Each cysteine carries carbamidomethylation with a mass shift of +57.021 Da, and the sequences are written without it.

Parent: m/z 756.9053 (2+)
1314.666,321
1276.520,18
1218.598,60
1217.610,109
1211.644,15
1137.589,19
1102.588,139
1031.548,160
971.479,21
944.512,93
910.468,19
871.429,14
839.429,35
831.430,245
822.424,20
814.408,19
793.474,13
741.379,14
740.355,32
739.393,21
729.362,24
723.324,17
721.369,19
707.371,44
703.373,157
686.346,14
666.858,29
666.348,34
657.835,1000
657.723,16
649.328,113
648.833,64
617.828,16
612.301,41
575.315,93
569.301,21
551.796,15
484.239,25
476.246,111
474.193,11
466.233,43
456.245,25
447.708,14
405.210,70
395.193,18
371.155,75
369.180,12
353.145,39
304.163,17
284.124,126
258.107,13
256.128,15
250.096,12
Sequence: VVPDASLQQVATER
Reliability: 99%
Next best: none
Calculated monoisotopic mass: 1511.7944 Da; Mass error: +1.1 ppm; Precursor neutral mass: 1511.796 Da; Residues the ladder does not order: E13-R14
Fragment annotation:
ion	m/z
internal PDA	284.124
y_2	304.163
internal PDAS	371.155
y_3	405.210
y_4	476.246
internal PDASL	484.239
y_10^2	551.796
y_5	575.315
internal PDASLQ	612.301
y_12-H2O^2	648.833
y_12-NH3^2	649.328
y_12^2	657.835
y_6-NH3	686.346
y_6	703.373
y_13^2	707.371
y_7-NH3	814.408
y_7	831.430
y_8	944.512
y_9	1031.548
y_10	1102.588
y_11	1217.610
y_12	1314.666

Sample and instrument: The sample was obtained from Myxococcus xanthus. The sample: material: cells; treatment: biotin 100 µM and cephalexin 35 µg/ml; time: 4 h; medium: 1% CTT liquid medium; extract: streptavidin enrichment of biotinylated proteins, on-bead tryptic digest. The proteins were cleaved with trypsin. Instrument = Orbitrap Exploris 480; fragmentation = HCD.